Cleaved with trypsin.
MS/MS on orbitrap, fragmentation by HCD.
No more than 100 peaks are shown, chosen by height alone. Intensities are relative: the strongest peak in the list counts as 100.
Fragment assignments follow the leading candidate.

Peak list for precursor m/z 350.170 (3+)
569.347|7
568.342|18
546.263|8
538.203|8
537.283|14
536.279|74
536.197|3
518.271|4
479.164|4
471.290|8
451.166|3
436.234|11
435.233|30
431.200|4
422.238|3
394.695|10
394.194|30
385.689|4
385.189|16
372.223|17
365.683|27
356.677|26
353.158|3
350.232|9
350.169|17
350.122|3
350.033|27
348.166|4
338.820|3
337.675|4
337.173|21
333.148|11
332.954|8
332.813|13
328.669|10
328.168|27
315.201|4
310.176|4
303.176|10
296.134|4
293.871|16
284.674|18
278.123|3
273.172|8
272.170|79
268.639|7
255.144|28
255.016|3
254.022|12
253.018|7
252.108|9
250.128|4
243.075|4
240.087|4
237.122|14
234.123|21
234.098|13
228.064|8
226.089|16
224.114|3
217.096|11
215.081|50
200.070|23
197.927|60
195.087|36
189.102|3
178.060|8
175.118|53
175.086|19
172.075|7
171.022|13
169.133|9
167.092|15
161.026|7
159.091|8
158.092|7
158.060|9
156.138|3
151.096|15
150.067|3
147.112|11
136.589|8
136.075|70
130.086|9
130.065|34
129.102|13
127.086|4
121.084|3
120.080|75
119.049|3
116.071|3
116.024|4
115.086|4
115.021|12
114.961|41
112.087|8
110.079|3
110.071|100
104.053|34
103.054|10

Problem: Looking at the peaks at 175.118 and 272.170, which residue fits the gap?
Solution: A residue mass of 97.053, that of proline (P), matches the observed gap of 97.052.

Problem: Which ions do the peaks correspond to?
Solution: 110.071 -> Imm-H; 112.087 -> Imm-R-NH3; 120.080 -> Imm-F; 121.084 -> Imm-F isotope; 136.075 -> Imm-Y; 136.589 -> y2++; 158.092 -> y1-NH3; 167.092 -> int. GH-CO; 175.118 -> y1; 195.087 -> int. GH; 234.123 -> a2; 252.108 -> int. GGH; 255.144 -> y2-NH3; 272.170 -> y2; 273.172 -> y2 isotope; 278.123 -> int. GHT-H2O; 296.134 -> int. GHT; 328.168 -> y5-H2O++; 328.669 -> y5-H2O++ isotope; 337.173 -> y5++; 337.675 -> y5++ isotope; 350.169 -> prec+++; 353.158 -> int. GGHT; 356.677 -> y6-H2O++; 365.683 -> y6++; 385.189 -> y7-H2O++; 385.689 -> y7-H2O++ isotope; 394.194 -> y7++; 394.695 -> y7++ isotope; 435.233 -> y3; 436.234 -> y3 isotope; 518.271 -> y4-H2O; 536.279 -> y4; 537.283 -> y4 isotope

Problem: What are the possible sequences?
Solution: {"NFGGHTYPR": "99%"}

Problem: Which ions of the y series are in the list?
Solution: y1, y2, y3, y4, y5, y6 and y7.

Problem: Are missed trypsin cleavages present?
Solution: None present.